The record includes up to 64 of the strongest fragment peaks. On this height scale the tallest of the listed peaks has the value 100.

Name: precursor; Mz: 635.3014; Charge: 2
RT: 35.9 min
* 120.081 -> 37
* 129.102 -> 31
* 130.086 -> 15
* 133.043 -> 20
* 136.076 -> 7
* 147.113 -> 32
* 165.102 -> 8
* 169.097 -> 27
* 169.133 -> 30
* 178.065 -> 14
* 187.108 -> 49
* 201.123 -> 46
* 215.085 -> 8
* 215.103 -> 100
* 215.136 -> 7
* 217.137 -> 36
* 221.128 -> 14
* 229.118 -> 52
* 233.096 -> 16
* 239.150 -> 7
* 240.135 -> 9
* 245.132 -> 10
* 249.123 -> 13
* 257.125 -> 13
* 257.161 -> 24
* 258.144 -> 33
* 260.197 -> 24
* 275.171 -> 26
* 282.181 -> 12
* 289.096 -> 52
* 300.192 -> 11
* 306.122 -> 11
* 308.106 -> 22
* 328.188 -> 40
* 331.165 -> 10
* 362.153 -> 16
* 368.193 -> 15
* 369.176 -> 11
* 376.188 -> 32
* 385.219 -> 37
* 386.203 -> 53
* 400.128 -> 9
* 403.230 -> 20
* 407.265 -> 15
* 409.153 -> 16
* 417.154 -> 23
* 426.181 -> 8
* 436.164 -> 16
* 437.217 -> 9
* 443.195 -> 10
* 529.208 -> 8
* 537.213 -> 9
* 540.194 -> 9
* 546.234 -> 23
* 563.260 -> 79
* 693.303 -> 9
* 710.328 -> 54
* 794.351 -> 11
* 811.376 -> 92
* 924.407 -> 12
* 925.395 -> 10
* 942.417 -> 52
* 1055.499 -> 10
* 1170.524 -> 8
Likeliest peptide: VDIMTFC[Carbamidomethyl]QQK
Certainty: 99%
Mods: carbamidomethylation on C7 | Calculated mass: 1268.5893 Da | Mass error: -0.9 ppm | Bond coverage: 9 of 9
Fragment ions:
* 120.081 -> 37 (imm(F))
* 129.102 -> 31 (y1-H2O)
* 130.086 -> 15 (y1-NH3)
* 133.043 -> 20 (imm(C(cam)))
* 136.076 -> 7 (?)
* 147.113 -> 32 (y1)
* 165.102 -> 8 (?)
* 169.097 -> 27 (?)
* 169.133 -> 30 (?)
* 178.065 -> 14 (?)
* 187.108 -> 49 (a2)
* 201.123 -> 46 (int(DI-CO))
* 215.085 -> 8 (int(MT-H2O))
* 215.103 -> 100 (b2)
* 215.136 -> 7 (?)
* 217.137 -> 36 (int(IM-CO))
* 221.128 -> 14 (int(TF-CO))
* 229.118 -> 52 (int(DI))
* 233.096 -> 16 (int(MT))
* 239.150 -> 7 (?)
* 240.135 -> 9 (?)
* 245.132 -> 10 (int(IM))
* 249.123 -> 13 (int(TF))
* 257.125 -> 13 (int(QQ))
* 257.161 -> 24 (y2-H2O)
* 258.144 -> 33 (y2-NH3)
* 260.197 -> 24 (?)
* 275.171 -> 26 (y2)
* 282.181 -> 12 (?)
* 289.096 -> 52 (int(C[Carbamidomethyl]Q))
* 300.192 -> 11 (a3)
* 306.122 -> 11 (?)
* 308.106 -> 22 (int(FC[Carbamidomethyl]))
* 328.188 -> 40 (b3)
* 331.165 -> 10 (?)
* 362.153 -> 16 (?)
* 368.193 -> 15 (?)
* 369.176 -> 11 (?)
* 376.188 -> 32 (?)
* 385.219 -> 37 (y3-H2O)
* 386.203 -> 53 (y3-NH3)
* 400.128 -> 9 (?)
* 403.230 -> 20 (y3)
* 407.265 -> 15 (?)
* 409.153 -> 16 (int(TFC[Carbamidomethyl]))
* 417.154 -> 23 (int(C[Carbamidomethyl]QQ))
* 426.181 -> 8 (?)
* 436.164 -> 16 (int(FC[Carbamidomethyl]Q))
* 437.217 -> 9 (?)
* 443.195 -> 10 (?)
* 529.208 -> 8 (?)
* 537.213 -> 9 (int(TFC[Carbamidomethyl]Q))
* 540.194 -> 9 (int(MTFC[Carbamidomethyl]))
* 546.234 -> 23 (y4-NH3)
* 563.260 -> 79 (y4)
* 693.303 -> 9 (y5-NH3)
* 710.328 -> 54 (y5)
* 794.351 -> 11 (y6-NH3)
* 811.376 -> 92 (y6)
* 924.407 -> 12 (y7-H2O)
* 925.395 -> 10 (y7-NH3)
* 942.417 -> 52 (y7)
* 1055.499 -> 10 (y8)
* 1170.524 -> 8 (y9)

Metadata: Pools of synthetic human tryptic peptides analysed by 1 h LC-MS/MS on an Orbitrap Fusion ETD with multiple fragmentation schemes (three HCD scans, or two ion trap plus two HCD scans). Conditions of this sample: run type: standard. Fragmentation mode: HCD. The peptides are synthetic standards.